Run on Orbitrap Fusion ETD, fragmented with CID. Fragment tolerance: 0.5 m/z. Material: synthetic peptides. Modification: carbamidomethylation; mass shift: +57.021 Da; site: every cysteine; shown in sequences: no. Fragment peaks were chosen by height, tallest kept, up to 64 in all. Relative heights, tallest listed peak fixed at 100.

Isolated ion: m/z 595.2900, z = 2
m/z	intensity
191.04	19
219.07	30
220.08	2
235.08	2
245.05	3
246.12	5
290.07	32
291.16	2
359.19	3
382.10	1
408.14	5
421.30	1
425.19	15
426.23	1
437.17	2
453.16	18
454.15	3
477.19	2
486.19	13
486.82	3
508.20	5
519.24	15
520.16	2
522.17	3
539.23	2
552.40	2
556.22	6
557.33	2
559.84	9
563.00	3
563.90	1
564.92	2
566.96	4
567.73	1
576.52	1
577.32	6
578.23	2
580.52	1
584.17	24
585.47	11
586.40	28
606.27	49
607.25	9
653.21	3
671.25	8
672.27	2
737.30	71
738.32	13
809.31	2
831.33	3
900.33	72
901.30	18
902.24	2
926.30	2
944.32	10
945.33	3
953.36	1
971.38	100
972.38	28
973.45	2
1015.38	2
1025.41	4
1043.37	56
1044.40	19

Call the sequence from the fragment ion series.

Precursor record: m/z 595.2900 | charge 2+ | neutral mass 1188.565 Da.

y-ion ladder, read starting at the C-terminus, from H2O plus a proton (19.018):
y2 246.12: +227.10 = a gap, perhaps A + R, or K/Q + V, or L/I + N
y3 359.19: +113.07 = L/I
y4 519.24: +160.05 = C(+57.02)
y5 606.27: +87.03 = S
y6 737.30: +131.03 = M
y7 900.33: +163.03 = Y
y8 971.38: +71.05 = A
Spacing between the final y ion and MH+: 218.19 = a gap, perhaps A + F, or A + M(+15.99), or M + S

In the b series, reading runs from the N-terminus and begins at a proton (1.007):
b2 219.07: +218.06 = a gap, perhaps A + F, or A + M(+15.99), or M + S
b3 290.07: +71.00 = A
b4 453.16: +163.09 = Y
b5 584.17: +131.01 = M
b6 671.25: +87.08 = S
b7 831.33: +160.08 = C(+57.02)
b8 944.32: +112.99 = L/I
b9 1043.37: +99.05 = V
Between the last b ion and the whole peptide (MH+ - H2O): 128.19 = K/Q

What the steps support is [gap 218.06]AYMSCLV(K/Q); they leave the rest open. Each L may be isoleucine.

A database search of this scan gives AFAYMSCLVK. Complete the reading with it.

AF accounts for the 218.06 gap (calc. 218.106).
Total: 1188.567 Da calculated, 1188.565 Da from the precursor.

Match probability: 99%
Ion assignments: [(246.12, "y2"), (359.19, "y3"), (519.24, "y4"), (606.27, "y5"), (737.30, "y6"), (900.33, "y7"), (971.38, "y8"), (486.19, "y8++"), (559.84, "y9++"), (219.07, "b2"), (290.07, "b3"), (453.16, "b4"), (584.17, "b5"), (671.25, "b6"), (831.33, "b7"), (944.32, "b8"), (1043.37, "b9"), (653.21, "b6-H2O"), (926.30, "b8-H2O"), (1025.41, "b9-H2O"), (191.04, "a2"), (425.19, "a4"), (556.22, "a5"), (586.40, "prec-H2O++"), (454.15, "b4 iso1"), (520.16, "y4 iso1"), (607.25, "y5 iso1"), (672.27, "b6 iso1"), (738.32, "y6 iso1"), (901.30, "y7 iso1"), (945.33, "b8 iso1"), (972.38, "y8 iso1"), (1044.40, "b9 iso1")]